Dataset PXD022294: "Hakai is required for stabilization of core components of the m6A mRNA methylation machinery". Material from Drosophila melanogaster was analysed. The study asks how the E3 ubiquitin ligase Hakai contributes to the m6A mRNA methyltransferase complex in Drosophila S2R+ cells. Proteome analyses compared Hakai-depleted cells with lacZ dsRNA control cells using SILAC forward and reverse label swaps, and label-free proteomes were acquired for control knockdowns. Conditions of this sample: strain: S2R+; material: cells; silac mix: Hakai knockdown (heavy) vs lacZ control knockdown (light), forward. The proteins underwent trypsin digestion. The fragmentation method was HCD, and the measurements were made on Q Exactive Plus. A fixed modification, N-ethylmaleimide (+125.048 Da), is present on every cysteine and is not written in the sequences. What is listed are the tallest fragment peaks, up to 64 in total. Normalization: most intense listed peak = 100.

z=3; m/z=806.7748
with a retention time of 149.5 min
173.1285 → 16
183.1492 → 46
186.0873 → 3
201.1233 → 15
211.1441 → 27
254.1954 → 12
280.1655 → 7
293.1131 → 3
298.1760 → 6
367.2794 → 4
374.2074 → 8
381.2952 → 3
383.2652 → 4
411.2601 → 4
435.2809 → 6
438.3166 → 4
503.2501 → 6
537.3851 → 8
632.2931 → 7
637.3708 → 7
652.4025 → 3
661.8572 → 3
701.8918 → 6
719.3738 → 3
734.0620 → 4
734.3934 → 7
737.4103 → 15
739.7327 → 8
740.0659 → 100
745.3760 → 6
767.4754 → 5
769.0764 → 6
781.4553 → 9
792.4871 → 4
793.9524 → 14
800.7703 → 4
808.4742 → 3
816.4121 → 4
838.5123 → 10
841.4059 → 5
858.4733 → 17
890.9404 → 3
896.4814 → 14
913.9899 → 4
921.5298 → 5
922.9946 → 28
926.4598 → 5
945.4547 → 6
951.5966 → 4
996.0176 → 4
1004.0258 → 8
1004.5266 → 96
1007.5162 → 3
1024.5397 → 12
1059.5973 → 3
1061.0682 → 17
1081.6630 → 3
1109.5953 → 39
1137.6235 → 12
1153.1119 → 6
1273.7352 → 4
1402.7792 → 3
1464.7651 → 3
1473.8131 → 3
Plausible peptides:
#1 LSPIYEELAEK(+8)LQDEDVAIVK(+8) - very high
Theoretical neutral mass: 2417.2912 Da | Mass error: +4.7 ppm | Matched intensity: 84% | Protein: Protein disulfide-isomerase (ERp60, Q3YMU0) | Residues: 400-420 | Protein's organism: Drosophila melanogaster | Observed mass: 2417.303 Da | Order taken from the database: E15-D16, V20-K21
Marked peaks: a2 at 173.1285; int PI-CO at 183.1492; b2 at 201.1233; int PI at 211.1441; y2 at 254.1954; b3-H2O at 280.1655; int YE at 293.1131; b3 at 298.1760; y3 at 367.2794; int PIY at 374.2074; a4 at 383.2652; b4 at 411.2601; y4 at 438.3166; int PIYE at 503.2501; y5 at 537.3851; int PIYEE at 632.2931; y11^2 at 637.3708; y12^2 at 701.8918; y13^2 at 737.4103; y19^3 at 740.0659; int PIYEEL at 745.3760; y20^3 at 769.0764; y7 at 781.4553; y14^2 at 793.9524; prec-H2O^3 at 800.7703; y15^2 at 858.4733; y8 at 896.4814; y16-H2O^2 at 913.9899; y16^2 at 922.9946; y17-NH3^2 at 996.0176; y17^2 at 1004.5266; y9-NH3 at 1007.5162; y9 at 1024.5397; y18^2 at 1061.0682; y19^2 at 1109.5953; y10 at 1137.6235; y20^2 at 1153.1119; y11 at 1273.7352; y12 at 1402.7792; y13 at 1473.8131